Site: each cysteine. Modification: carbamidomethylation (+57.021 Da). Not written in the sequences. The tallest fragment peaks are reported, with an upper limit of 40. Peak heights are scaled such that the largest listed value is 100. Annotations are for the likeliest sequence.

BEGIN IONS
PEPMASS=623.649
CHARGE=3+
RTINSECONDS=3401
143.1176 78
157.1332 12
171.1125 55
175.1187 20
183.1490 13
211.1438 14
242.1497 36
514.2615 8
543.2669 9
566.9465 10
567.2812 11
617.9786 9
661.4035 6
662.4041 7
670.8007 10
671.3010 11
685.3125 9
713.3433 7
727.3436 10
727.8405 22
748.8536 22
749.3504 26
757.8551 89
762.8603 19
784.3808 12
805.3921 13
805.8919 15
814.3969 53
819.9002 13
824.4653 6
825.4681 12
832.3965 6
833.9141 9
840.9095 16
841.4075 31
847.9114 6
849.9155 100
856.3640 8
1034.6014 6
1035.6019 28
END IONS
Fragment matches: -
Proposed peptide: none found
Observed mass: 1867.925 Da

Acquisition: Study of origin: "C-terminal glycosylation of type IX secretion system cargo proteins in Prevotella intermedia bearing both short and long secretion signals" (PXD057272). The sample was taken from Prevotella intermedia ATCC 25611 = DSM 20706. Recorded for this sample: strain: ATCC 25611; medium: brain-heart infusion and tryptic soy broth with hemin, vitamin K and cysteine; time: 24 h growth. Proteins were subjected to digestion with trypsin. Acquired on Orbitrap Fusion Lumos.